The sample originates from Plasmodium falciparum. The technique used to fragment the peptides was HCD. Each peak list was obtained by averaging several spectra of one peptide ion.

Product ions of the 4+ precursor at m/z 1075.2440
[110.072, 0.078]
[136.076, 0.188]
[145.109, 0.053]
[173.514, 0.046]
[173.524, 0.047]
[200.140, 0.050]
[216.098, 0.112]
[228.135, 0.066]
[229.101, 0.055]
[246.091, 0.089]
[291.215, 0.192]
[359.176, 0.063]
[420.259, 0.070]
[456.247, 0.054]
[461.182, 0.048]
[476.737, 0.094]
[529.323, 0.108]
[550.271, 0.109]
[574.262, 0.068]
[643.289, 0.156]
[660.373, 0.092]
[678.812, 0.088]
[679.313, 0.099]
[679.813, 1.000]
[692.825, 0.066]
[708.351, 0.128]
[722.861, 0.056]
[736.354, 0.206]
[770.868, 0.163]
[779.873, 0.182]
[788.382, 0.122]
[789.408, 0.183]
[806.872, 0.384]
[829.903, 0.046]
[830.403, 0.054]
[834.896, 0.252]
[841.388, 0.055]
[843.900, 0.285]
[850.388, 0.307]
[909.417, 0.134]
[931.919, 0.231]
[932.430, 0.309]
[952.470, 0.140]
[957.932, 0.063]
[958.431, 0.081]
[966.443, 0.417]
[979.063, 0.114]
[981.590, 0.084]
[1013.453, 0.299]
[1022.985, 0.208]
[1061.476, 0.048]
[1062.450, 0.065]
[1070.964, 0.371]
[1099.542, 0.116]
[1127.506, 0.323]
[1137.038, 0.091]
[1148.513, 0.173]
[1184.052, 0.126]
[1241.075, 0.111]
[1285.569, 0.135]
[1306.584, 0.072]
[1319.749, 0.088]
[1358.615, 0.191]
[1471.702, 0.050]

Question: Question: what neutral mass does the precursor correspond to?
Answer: Using (m/z − 1.00728) × 4, the mass is 4296.947 Da.

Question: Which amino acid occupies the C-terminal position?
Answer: Lysine (K).

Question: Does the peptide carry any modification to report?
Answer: Reportable modification: yes; an iTRAQ 4-plex tag on the N-terminus, carbamidomethylation on C30 and an iTRAQ 4-plex tag on K33.

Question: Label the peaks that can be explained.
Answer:
679.813 b10(2+)
966.443 b15(2+)
806.872 y12(2+)
1070.964 y16(2+)
1127.506 y17(2+)
932.430 y6
850.388 y13(2+)
1013.453 y15(2+)
843.900 b13(2+)
834.896 b13-18(2+)
931.919 y14(2+)
1022.985 b16(2+)
736.354 b11(2+)
291.215 y1
1358.615 b10
136.076 imm Y
789.408 b5
779.873 b12(2+)
1148.513 y8
770.868 b12-18(2+)
643.289 y9(2+)
952.470 b6
1285.569 y9
909.417 b14(2+)
708.351 y4
1184.052 y18(2+)
1099.542 b7
216.098 int(SQ)
1241.075 y19(2+)
550.271 b7(2+)
529.323 b3
476.737 b6(2+)
1137.038 b18(2+)
246.091 int(MN)
958.431 b15-17(2+) 13C
110.072 imm H
1306.584 y20(2+)
420.259 y2
692.825 y10(2+)
228.135 int(NL)
1062.450 y16-17(2+)
957.932 b15-17(2+)
359.176 int(MNL)
229.101 int(PM)
841.388 y13-18(2+)
456.247 int(NLLD)
145.109 tag ion
1471.702 b11
200.140 int(NL-28)
461.182 int(SQMN)
1061.476 y7

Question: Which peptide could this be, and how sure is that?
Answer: [iTRAQ4plex]-IRDMEYFSGDISQMNLLDYYSPMVHSESHC[Carbamidomethyl]QEK[iTRAQ4plex]
How sure: 99%

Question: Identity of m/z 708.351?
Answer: The m/z 708.351 peak is y4, meaning the last 4 residues (CQEK), charge 1+.

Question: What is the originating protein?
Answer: High molecular weight rhoptry protein 2 (RhopH2, C0H571), residues 1081 to 1113.

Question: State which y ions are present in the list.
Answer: y1, y2, y4, y6, y7, y8, y9, y10, y12, y13, y14, y15, y16, y17, y18, y19 and y20.